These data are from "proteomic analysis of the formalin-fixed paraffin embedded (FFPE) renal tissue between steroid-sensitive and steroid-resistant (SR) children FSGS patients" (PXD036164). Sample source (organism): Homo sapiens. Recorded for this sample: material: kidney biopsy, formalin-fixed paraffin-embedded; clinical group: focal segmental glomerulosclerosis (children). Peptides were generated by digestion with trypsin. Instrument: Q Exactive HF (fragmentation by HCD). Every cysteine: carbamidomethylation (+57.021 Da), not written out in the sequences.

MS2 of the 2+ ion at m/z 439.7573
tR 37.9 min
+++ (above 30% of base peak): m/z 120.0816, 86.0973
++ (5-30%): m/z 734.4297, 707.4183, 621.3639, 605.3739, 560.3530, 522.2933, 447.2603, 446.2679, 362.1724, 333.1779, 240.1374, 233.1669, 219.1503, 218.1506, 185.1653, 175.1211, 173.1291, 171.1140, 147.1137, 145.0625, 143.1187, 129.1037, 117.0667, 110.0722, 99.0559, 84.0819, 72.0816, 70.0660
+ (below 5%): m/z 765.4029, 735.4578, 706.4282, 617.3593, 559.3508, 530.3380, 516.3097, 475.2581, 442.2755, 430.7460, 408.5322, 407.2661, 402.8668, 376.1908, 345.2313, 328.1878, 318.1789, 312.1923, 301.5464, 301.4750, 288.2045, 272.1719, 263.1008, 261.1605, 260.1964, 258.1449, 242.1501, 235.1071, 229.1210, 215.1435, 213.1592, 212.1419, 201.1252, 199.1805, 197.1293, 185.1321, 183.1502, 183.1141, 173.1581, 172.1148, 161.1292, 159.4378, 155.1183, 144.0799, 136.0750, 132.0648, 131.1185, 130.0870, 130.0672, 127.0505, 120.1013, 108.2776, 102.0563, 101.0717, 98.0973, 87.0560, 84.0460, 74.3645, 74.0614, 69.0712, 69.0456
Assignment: GSLVDFIK (confidence 0.50); or GSLVDFLK (confidence 0.50)
Measured neutral mass: 877.500 Da
Interpreted peaks (top candidate):
72.0816	imm V
84.0819	imm K-NH3
86.0973	imm L/I
117.0667	a2
120.0816	imm F
127.0505	b2-H2O
129.1037	y1-H2O
130.0870	y1-NH3
145.0625	b2
147.1137	y1
173.1291	int. SL-CO
183.1141	int. SL-H2O
185.1653	int. LV-CO
201.1252	int. SL
213.1592	int. LV
233.1669	int. FI-CO
235.1071	int. DF-CO
240.1374	b3-H2O
258.1449	b3
260.1964	y2
261.1605	int. FI
263.1008	int. DF
328.1878	int. LVD
362.1724	int. VDF
407.2661	y3
430.7460	precursor-H2O++
475.2581	int. LVDF
522.2933	y4
621.3639	y5